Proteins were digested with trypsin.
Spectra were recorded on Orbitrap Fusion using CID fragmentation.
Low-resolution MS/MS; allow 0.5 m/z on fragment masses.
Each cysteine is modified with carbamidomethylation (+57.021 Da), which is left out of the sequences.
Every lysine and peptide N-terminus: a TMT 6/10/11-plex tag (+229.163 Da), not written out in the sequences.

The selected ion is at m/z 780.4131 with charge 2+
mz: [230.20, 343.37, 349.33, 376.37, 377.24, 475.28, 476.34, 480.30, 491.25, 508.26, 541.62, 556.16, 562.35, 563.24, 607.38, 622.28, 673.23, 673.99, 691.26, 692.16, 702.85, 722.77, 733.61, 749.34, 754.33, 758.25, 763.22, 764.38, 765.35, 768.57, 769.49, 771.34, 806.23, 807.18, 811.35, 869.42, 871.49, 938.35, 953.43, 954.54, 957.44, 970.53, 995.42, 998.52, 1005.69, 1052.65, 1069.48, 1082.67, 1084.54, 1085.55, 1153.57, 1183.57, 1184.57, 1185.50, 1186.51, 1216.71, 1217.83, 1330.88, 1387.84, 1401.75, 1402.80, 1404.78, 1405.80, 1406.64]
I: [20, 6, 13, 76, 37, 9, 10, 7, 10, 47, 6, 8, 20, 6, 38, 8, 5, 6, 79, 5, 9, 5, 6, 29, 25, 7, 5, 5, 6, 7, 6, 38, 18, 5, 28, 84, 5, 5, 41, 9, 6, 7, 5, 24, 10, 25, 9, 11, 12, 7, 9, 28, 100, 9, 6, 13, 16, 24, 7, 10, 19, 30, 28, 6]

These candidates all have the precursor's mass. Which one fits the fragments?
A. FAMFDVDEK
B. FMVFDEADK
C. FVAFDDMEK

FMVFDEADK, choice B.

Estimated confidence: 0.99
Fragment assignments: a1 (349.33), y1 (376.37), a2 (480.30), y2 (491.25), b2 (508.26), y3 (562.35), y3 iso1 (563.24), b3 (607.38), y4 (691.26), y4 iso1 (692.16), b4 (754.33), precursor-H2O^2 (771.34), b5 (869.42), y6 (953.43), y6 iso1 (954.54), a6 (970.53), b6 (998.52), y7 (1052.65), b7 (1069.48), y8 (1183.57), b8 (1184.57), b8 iso1 (1185.50)